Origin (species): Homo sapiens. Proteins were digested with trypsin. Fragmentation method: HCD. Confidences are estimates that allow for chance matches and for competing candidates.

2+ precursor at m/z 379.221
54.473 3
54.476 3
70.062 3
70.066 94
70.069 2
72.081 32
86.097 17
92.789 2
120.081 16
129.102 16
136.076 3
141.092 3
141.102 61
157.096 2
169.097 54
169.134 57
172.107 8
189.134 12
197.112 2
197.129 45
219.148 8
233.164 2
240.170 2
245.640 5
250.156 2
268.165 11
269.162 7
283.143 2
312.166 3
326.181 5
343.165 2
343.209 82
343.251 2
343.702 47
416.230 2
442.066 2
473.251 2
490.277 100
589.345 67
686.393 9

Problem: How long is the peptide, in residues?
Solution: Peptide length = 7 residues.

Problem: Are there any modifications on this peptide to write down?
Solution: Yes, it bears methylation on R7.

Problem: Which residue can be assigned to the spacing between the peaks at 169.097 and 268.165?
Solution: That is a gap of 99.068, so it matches valine (V) (residue mass 99.068).

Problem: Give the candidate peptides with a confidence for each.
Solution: {"APVFPGR[Methyl]": "99%"}

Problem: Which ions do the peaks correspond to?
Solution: 70.066 [Imm-P], 72.081 [Imm-V], 120.081 [Imm-F], 141.102 [a(2)], 169.097 [b(2)], 169.134 [PV-CO internal], 172.107 [y(1)-NH3], 189.134 [y(1)], 197.129 [PV internal], 240.170 [a(3)], 245.640 [y(4)++], 250.156 [b(3)-H2O], 268.165 [b(3)], 326.181 [y(3)-NH3], 343.209 [y(3)], 343.702 [y(6)++], 473.251 [y(4)-NH3], 490.277 [y(4)], 589.345 [y(5)], 686.393 [y(6)]

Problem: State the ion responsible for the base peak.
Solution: The peak at m/z 490.277 is y(4): the last 4 residues (FPGR), charge 1+.

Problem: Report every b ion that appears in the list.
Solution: b2 and b3.

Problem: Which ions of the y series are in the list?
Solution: y1, y3, y4, y5 and y6.

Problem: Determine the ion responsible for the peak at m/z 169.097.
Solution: The ion at m/z 169.097 is b(2), corresponding to the first 2 residues (AP), charge 1+.